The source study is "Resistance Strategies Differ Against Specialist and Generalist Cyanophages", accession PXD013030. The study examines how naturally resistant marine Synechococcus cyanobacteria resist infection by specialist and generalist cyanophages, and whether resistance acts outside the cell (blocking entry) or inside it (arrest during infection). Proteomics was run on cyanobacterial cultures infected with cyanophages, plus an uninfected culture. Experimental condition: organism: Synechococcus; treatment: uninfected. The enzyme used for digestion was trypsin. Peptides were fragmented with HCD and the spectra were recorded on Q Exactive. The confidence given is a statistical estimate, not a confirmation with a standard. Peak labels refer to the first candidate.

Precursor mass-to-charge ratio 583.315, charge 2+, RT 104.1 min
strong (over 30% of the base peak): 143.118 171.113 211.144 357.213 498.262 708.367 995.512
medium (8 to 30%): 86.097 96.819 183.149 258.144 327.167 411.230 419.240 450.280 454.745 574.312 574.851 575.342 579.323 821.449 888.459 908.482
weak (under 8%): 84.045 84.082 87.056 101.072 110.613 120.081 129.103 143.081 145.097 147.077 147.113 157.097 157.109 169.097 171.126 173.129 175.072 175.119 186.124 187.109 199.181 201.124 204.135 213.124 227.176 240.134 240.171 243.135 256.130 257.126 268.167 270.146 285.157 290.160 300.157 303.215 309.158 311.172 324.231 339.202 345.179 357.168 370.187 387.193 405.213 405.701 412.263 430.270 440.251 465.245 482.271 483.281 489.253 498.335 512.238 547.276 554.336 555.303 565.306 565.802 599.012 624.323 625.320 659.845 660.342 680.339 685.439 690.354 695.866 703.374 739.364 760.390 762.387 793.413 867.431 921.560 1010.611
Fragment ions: {"143.118": "a2", "995.512": "y8", "498.262": "y8^2", "708.367": "y5", "171.113": "b2", "86.097": "immonium L/I", "821.449": "y6", "908.482": "y7", "579.323": "y4", "454.745": "y7^2", "450.280": "y3", "258.144": "b3", "411.230": "y6^2", "574.312": "parent-H2O^2", "327.167": "b4-H2O", "129.103": "y1-H2O", "84.082": "immonium K-NH3", "345.179": "b4", "173.129": "int. IS-CO", "84.045": "immonium E-H2O", "489.253": "y8-H2O^2", "147.113": "y1", "240.134": "b3-H2O", "690.354": "y5-H2O", "147.077": "int. SS-CO", "175.072": "int. SS", "243.135": "int. LE", "303.215": "y2", "201.124": "int. IS", "440.251": "b5-H2O", "120.081": "immonium F"}
Best hit: GISSLEEFRK (prob. 0.99)
Mods: none | Formula: C51H84N14O17 | Monoisotopic mass: 1164.6139 Da | Backbone bonds with an ion: 8 of 9 | Measured neutral mass: 1164.615 Da | Residues whose order the peaks leave open: G1-I2